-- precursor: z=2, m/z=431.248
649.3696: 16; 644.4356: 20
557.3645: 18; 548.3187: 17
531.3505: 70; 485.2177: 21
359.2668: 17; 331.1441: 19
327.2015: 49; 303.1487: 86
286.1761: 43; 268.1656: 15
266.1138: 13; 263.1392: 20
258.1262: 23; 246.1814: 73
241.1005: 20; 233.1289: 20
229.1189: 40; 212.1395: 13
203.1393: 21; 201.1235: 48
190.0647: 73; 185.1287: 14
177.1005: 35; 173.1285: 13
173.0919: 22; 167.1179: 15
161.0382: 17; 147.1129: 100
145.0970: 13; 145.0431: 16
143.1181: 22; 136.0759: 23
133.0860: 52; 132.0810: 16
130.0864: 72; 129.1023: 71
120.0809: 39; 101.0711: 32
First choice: (cam)-C(cam)LTAIVK (prob. 75%)
Fragment assignments: 129.1023 = y1-H2O+, 130.0864 = y1-NH3+, 145.0970 = TA-CO internal, 147.1129 = y1+, 173.0919 = TA internal, 185.1287 = AI internal, 190.0647 = a1+, 246.1814 = y2+, 268.1656 = LTA-H2O internal, 286.1761 = LTA internal, 303.1487 = a2+, 331.1441 = b2+, 359.2668 = y3+, 485.2177 = b4-H2O+, 531.3505 = y5+, 644.4356 = y6+

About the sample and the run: Sample organism: Homo sapiens. Experimental condition: material: skin stratum corneum (tape strip); clinical group: actinic keratosis lesion. The enzyme used for digestion was trypsin. Instrument: Q Exactive (fragmentation by HCD).